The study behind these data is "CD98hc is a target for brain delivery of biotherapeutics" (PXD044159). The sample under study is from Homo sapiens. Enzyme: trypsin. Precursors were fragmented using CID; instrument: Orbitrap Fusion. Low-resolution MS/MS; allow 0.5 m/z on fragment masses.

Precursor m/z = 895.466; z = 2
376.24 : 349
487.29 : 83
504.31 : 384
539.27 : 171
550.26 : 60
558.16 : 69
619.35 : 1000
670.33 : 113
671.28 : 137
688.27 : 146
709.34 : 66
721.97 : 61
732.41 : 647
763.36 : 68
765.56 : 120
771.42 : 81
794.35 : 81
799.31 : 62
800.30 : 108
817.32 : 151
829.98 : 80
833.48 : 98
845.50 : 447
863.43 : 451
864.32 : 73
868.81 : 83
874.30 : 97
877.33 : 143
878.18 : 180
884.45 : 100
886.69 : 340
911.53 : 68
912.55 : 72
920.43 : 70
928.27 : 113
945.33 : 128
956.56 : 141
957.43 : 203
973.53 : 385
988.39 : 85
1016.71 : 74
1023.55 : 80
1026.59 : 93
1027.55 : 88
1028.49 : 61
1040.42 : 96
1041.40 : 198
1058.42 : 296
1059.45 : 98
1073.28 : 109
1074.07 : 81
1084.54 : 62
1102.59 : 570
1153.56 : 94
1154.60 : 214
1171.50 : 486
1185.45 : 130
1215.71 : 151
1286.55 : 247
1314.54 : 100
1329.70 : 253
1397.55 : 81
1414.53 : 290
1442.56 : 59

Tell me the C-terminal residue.
K, lysine.

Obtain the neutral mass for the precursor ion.
The calculation (m/z − 1.00728) × 2 returns 1788.917 Da.

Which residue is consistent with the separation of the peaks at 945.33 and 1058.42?
Peak-to-peak difference 113.09; matches leucine or isoleucine (L/I), residue mass 113.08.

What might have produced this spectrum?
1. MEAENLEQLIDQK[TMT6plex], probability 99%

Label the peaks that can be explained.
y1	376.24
y2-17 or y6^2	487.29
y2	504.31
b5-17	558.16
y3	619.35
b6-18	670.33
b6-17	671.28
b6	688.27
y4	732.41
y11^2	765.56
b7-18	799.31
b7-17	800.30
b7	817.32
y12^2	829.98
y5	845.50
p-18^2	886.69
b8-17	928.27
b8	945.33
y6-17	956.56
y6	973.53
b9-18	1040.42
b9-17	1041.40
b9	1058.42
b9+i	1059.45
y7-18	1084.54
y7	1102.59
b10-18	1153.56
b10-17	1154.60
b10	1171.50
y8	1215.71
b11	1286.55
y9	1329.70
b12-17	1397.55
b12	1414.53

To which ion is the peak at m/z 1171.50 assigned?
mz=1171.50; ion=b10; description=the first 10 residues (MEAENLEQLI), charge 1+

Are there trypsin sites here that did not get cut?
No missed cleavages.

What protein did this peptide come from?
Laminin subunit gamma-1 (LAMC1, P11047), residues 1291 to 1303.